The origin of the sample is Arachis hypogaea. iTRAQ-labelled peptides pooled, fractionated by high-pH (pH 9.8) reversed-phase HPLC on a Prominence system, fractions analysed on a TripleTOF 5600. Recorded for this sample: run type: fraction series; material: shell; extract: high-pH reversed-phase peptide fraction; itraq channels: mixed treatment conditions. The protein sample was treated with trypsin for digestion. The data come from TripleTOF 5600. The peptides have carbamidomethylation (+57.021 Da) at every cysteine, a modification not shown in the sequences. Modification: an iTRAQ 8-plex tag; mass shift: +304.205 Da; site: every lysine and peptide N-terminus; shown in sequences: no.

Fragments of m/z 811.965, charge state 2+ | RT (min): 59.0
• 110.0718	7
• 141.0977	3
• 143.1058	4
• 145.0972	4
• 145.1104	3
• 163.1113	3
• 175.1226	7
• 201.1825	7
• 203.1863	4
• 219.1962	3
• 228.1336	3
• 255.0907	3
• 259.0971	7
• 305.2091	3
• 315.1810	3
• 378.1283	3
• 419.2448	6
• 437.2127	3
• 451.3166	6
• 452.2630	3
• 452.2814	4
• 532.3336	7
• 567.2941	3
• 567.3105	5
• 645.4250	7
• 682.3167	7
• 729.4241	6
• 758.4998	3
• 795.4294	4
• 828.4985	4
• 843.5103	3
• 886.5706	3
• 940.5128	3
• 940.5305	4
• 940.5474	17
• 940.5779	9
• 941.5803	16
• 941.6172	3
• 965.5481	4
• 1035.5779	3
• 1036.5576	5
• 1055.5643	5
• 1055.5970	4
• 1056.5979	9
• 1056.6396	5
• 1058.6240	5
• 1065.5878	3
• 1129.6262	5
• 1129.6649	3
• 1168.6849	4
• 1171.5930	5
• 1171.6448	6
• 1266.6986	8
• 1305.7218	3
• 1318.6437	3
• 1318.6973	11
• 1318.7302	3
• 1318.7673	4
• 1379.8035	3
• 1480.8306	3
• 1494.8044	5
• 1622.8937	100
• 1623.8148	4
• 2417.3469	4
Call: FDDLVAAIEAVR, probability 90%
Modifications: only the fixed ones
Chemical formula: C66[13C]7H119N18[15N]O22
Share of listed intensity explained: 15%
Bonds covered: 6 of 11
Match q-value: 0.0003
Stretches of unproven order: I8-R12
Matched peaks:
• 110.0718	7 <n/a>
• 141.0977	3 <n/a>
• 143.1058	4 <n/a>
• 145.0972	4 <n/a>
• 145.1104	3 <n/a>
• 163.1113	3 <n/a>
• 175.1226	7 <n/a>
• 201.1825	7 <n/a>
• 203.1863	4 <n/a>
• 219.1962	3 <n/a>
• 228.1336	3 <n/a>
• 255.0907	3 <n/a>
• 259.0971	7 <n/a>
• 305.2091	3 <n/a>
• 315.1810	3 <n/a>
• 378.1283	3 <n/a>
• 419.2448	6 <n/a>
• 437.2127	3 <n/a>
• 451.3166	6 <n/a>
• 452.2630	3 <n/a>
• 452.2814	4 <b1>
• 532.3336	7 <n/a>
• 567.2941	3 <n/a>
• 567.3105	5 <b2>
• 645.4250	7 <n/a>
• 682.3167	7 <n/a>
• 729.4241	6 <y7>
• 758.4998	3 <n/a>
• 795.4294	4 <b4>
• 828.4985	4 <y8>
• 843.5103	3 <n/a>
• 886.5706	3 <n/a>
• 940.5128	3 <n/a>
• 940.5305	4 <n/a>
• 940.5474	17 <n/a>
• 940.5779	9 <n/a>
• 941.5803	16 <y9>
• 941.6172	3 <n/a>
• 965.5481	4 <n/a>
• 1035.5779	3 <n/a>
• 1036.5576	5 <b7>
• 1055.5643	5 <n/a>
• 1055.5970	4 <n/a>
• 1056.5979	9 <y10>
• 1056.6396	5 <n/a>
• 1058.6240	5 <n/a>
• 1065.5878	3 <n/a>
• 1129.6262	5 <n/a>
• 1129.6649	3 <n/a>
• 1168.6849	4 <n/a>
• 1171.5930	5 <n/a>
• 1171.6448	6 <y11>
• 1266.6986	8 <n/a>
• 1305.7218	3 <n/a>
• 1318.6437	3 <n/a>
• 1318.6973	11 <n/a>
• 1318.7302	3 <n/a>
• 1318.7673	4 <n/a>
• 1379.8035	3 <n/a>
• 1480.8306	3 <n/a>
• 1494.8044	5 <n/a>
• 1622.8937	100 <n/a>
• 1623.8148	4 <n/a>
• 2417.3469	4 <n/a>
Likely interfering peptide: NLILQGDAHIDPNVLQLTR, 3+, precursor 812.12. Ions: b3 645.4250, y7 843.5103, b5 886.5706, b7 1058.6240, b10 1379.8035